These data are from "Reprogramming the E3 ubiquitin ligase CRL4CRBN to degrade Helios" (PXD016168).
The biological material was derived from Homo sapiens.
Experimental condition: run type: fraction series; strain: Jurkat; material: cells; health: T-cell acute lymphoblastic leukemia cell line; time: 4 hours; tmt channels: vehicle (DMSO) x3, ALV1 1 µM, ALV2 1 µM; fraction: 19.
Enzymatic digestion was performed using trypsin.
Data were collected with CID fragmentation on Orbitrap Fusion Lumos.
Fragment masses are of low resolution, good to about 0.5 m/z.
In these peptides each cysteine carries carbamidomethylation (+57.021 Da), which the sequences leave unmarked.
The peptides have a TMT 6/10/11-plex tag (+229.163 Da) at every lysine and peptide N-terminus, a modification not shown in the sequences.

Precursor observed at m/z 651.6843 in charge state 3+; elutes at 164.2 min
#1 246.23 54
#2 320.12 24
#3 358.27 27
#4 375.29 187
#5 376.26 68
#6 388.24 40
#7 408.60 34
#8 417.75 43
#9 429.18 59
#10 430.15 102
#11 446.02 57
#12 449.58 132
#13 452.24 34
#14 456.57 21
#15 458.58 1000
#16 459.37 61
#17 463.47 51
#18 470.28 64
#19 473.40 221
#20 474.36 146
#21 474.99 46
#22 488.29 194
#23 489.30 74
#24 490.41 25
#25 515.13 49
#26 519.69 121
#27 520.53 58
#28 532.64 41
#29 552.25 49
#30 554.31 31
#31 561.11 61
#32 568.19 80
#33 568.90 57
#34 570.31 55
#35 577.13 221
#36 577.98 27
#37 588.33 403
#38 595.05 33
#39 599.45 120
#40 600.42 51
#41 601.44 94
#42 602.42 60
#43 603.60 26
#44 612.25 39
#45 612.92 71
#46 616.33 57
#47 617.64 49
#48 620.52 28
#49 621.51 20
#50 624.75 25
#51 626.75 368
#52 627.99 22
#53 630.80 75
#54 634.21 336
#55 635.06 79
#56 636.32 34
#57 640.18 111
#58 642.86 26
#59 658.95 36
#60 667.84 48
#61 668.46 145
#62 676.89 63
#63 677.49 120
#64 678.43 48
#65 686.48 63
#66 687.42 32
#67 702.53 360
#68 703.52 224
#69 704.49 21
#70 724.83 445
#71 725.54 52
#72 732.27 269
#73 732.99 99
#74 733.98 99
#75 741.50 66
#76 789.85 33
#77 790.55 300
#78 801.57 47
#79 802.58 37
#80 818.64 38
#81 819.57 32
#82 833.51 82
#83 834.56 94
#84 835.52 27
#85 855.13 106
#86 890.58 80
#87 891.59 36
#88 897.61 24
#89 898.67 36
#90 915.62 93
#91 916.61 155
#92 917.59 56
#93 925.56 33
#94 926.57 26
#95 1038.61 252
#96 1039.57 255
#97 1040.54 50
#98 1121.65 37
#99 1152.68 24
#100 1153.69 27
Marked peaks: y8++ at 458.58, b9++ at 626.75, y6 at 702.53, y11++ at 634.21, b8++ at 577.13, y4 at 488.29, y3 at 375.29, y8 at 916.61, b4-H2O at 668.46, b7++ at 519.69, b3 at 599.45, y5 at 601.44, b5 at 833.51, b6 at 890.58, y4 iso1 at 489.30, y3 iso1 at 376.26, b4 at 686.48, y8 iso1 at 917.59, y2 at 246.23, b3 iso1 at 600.42, y7 at 801.57, b6 iso1 at 891.59, b4 iso1 at 687.42, b8 at 1152.68
What it could be:
#1 QLQSFGM(ox)DVTLLEAR	very strong
Modified residues: oxidation on M7; Formula: C82[13C]4H142N21[15N]O27S; Theoretical neutral mass: 1952.0240 Da; Error: +3.6 ppm; Share of listed intensity explained: 40%; Cleavages seen: 11 of 14; Protein match: Lysine-specific histone demethylase 1A (KDM1A, O60341)